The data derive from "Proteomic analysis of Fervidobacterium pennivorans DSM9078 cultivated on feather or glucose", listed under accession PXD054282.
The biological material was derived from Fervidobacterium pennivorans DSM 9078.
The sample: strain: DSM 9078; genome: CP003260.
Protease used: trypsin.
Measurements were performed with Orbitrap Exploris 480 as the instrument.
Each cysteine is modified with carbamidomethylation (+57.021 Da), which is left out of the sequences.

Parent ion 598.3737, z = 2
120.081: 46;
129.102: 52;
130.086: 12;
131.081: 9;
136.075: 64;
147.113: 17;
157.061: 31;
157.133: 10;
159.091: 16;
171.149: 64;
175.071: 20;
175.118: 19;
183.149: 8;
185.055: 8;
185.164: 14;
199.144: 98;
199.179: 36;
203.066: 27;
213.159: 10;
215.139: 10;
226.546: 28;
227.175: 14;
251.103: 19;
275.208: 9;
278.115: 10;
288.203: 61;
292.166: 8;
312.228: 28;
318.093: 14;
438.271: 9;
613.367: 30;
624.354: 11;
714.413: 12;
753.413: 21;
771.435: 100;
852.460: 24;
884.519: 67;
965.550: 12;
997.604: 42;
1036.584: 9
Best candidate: VVIIGTPIDLR [very high]
Modifications: none
Molecular formula: C55H98N14O15
Calculated monoisotopic mass: 1194.7336 Da
Error: -0.6 ppm
Cleavages seen: 7 of 10
Protein: GTPase (Ferpe_0985, H9UC52)
Residues: 398-408
Order taken from the database: P7-D9
Ions assigned: 171.15: a2; 175.12: y1; 185.16: int. VI-CO; 199.14: b2; 199.18: int. II-CO; 213.16: int. VI; 227.18: int. II; 288.20: y2; 312.23: b3; 613.37: y5; 714.41: y6; 771.44: y7; 884.52: y8; 997.60: y9